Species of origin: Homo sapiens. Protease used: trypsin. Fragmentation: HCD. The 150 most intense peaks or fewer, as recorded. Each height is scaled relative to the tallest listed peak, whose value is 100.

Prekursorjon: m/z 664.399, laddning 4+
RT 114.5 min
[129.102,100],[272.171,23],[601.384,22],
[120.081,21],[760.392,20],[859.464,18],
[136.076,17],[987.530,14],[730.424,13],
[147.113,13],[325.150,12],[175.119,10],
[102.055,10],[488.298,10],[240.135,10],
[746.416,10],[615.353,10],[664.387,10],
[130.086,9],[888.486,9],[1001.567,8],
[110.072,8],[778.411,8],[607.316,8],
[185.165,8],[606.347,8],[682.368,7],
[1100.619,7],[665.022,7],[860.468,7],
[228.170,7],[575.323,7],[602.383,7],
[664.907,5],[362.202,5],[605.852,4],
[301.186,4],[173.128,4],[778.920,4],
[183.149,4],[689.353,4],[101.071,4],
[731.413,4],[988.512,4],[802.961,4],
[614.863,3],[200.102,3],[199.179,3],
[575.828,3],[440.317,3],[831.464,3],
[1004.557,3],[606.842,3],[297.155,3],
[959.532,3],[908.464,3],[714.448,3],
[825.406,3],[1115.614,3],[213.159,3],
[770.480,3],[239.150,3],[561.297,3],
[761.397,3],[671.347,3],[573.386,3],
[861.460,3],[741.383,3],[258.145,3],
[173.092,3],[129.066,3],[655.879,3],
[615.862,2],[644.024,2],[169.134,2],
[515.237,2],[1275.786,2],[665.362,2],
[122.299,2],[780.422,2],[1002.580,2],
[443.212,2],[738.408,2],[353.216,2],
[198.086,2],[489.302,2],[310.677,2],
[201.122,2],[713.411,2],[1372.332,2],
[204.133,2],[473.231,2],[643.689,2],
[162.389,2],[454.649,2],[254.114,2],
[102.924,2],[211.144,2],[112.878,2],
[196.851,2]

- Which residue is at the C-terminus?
  Lysine (K)

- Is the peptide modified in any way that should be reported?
  No modification to report.

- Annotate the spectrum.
  m/z 147.113: y1
m/z 362.202: y3
m/z 561.297: y5
m/z 689.353: y6
m/z 760.392: y7
m/z 888.486: y8
m/z 1001.567: y9
m/z 770.480: y14(2+)
m/z 488.298: b4
m/z 601.384: b5
m/z 730.424: b6
m/z 859.464: b7
m/z 987.530: b8
m/z 1115.614: b9
m/z 129.102: y1-18
m/z 130.086: y1-17
m/z 258.145: y2-17
m/z 173.092: y3-17(2+)
m/z 473.231: y4-17
m/z 671.347: y6-18
m/z 605.852: b10-18(2+)
m/z 606.347: b10-17(2+)
m/z 655.879: b11-17(2+)
m/z 573.386: a5
m/z 831.464: a7
m/z 959.532: a8
m/z 101.071: imm. Q
m/z 102.055: imm. E
m/z 120.081: imm. F
m/z 489.302: b4 isotope
m/z 602.383: b5 isotope
m/z 761.397: y7 isotope
m/z 860.468: b7 isotope

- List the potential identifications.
  RAFLIEEQKIVVKVLKAQAQSQK
Confidence in the match: 99%
Runners-up: -

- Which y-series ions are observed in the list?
  y1, y3, y5, y6, y7, y8, y9 and y14.

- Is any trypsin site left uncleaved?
  4, located after R1, K9, K13 and K16.